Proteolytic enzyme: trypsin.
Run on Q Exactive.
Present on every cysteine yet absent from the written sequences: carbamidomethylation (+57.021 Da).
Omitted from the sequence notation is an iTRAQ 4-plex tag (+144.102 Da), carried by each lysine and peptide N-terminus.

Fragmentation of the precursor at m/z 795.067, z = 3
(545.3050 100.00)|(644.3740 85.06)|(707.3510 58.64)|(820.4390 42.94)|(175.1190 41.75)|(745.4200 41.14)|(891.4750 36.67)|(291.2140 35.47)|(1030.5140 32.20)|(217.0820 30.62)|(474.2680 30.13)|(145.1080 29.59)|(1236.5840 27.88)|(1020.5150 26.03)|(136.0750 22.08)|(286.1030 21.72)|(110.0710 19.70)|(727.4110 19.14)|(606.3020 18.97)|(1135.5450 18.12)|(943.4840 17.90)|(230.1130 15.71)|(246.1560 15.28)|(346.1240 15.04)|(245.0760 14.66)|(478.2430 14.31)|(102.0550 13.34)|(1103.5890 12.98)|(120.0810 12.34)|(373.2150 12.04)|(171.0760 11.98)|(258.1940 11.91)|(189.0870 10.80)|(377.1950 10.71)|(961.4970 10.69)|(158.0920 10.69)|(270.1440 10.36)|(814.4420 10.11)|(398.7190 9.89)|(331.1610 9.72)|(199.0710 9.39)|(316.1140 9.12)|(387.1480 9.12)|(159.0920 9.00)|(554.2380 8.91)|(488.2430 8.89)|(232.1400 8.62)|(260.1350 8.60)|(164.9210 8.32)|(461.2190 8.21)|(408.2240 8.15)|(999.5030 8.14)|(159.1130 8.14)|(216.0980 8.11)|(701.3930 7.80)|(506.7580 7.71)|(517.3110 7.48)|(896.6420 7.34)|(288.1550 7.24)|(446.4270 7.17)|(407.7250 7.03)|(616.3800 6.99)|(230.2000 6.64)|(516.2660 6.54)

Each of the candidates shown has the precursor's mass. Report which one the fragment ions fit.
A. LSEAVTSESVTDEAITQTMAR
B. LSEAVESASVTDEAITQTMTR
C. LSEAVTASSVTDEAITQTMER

Option: A; peptide: LSEAVTSESVTDEAITQTMAR. Matched fragment ions of the b and y series: 17 for A, 5 for B and 6 for C.

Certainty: 99%
Assignments: Imm-E 102.0550; intact tag 145.1080; y1-NH3 158.0920; TS-H2O internal 171.0760; y1 175.1190; TS internal 189.0870; SE-H2O internal 199.0710; SE internal 217.0820; TQ internal 230.1130; a1 230.2000; DE internal 245.0760; y2 246.1560; b1 258.1940; VTS-H2O internal 270.1440; VTS internal 288.1550; DEA internal 316.1140; TQT internal 331.1610; TDE internal 346.1240; y3 377.1950; y4-NH3 461.2190; b3 474.2680; y4 478.2430; a4 517.3110; b4 545.3050; y5 606.3020; a5 616.3800; b5 644.3740; y6 707.3510; b6-H2O 727.4110; b6 745.4200; b7-H2O 814.4420; y7 820.4390; y8 891.4750; b8-H2O 943.4840; b8 961.4970; y9 1020.5150; b9-H2O 1030.5140; y10 1135.5450; y11 1236.5840